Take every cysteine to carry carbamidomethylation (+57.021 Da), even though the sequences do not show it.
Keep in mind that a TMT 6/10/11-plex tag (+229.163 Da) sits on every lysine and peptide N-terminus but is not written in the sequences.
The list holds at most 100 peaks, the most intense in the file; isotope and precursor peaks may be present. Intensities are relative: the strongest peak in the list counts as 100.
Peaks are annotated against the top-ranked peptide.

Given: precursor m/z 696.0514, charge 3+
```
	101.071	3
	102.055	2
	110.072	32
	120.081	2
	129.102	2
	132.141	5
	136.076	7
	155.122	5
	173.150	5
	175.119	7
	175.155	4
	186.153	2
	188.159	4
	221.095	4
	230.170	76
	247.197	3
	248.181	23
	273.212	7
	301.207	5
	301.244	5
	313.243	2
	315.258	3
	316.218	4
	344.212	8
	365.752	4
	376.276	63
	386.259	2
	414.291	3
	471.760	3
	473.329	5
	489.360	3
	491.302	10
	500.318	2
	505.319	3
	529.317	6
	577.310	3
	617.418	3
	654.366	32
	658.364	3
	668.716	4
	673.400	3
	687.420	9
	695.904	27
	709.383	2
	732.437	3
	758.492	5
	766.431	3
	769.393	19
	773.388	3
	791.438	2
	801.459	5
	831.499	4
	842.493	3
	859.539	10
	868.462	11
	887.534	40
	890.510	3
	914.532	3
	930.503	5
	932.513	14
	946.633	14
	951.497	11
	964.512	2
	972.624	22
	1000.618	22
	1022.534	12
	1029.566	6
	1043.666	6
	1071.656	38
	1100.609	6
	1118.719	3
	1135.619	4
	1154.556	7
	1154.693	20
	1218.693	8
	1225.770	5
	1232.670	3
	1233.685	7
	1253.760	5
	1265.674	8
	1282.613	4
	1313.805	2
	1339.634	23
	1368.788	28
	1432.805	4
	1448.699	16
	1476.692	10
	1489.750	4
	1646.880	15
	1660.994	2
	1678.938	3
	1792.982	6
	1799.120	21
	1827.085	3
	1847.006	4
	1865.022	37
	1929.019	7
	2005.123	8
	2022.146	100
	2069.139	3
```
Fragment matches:
E immonium	102.055
Y immonium	136.076
cleaved tag	230.170
a1	316.218
b1	344.212
y1	376.276
y2	491.302
y3	654.366
b3	758.492
y4	769.393
a4	859.539
y5	868.462
b4	887.534
y6-CH4SO	951.497
a5	972.624
b5	1000.618
y7-CH4SO	1022.534
a6	1043.666
b6	1071.656
y8-CH4SO	1135.619
b7-CH4SO	1154.693
b7	1218.693
b8-CH4SO	1253.760
b9-CH4SO	1368.788
b11-CH4SO	1646.880
y11-CH4SO	1678.938
Assignment: NGKEIAM(+15.99)VDYDK
P(correct): 0.99
Molecular formula: C83[13C]12H155N18[15N]3O28S
Calculated monoisotopic mass: 2085.1385 Da
Precursor error: -2.9 ppm
Explained intensity: 46%
Cleavages seen: 10 of 11
Precursor neutral mass: 2085.132 Da

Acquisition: This one is from Staphylococcus aureus. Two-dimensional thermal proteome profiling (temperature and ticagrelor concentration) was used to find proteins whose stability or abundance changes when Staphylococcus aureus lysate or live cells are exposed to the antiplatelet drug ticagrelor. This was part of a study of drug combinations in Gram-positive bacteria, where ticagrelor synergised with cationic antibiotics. Cells or lysate treated with ticagrelor doses, heated across a temperature range; soluble protein collected, processed by modified SP3, trypsin-digested, TMT-labelled, analysed by shotgun LC-MS/MS on a Q Exactive Orbitrap. enzyme=trypsin. Note that the instrument was Q Exactive.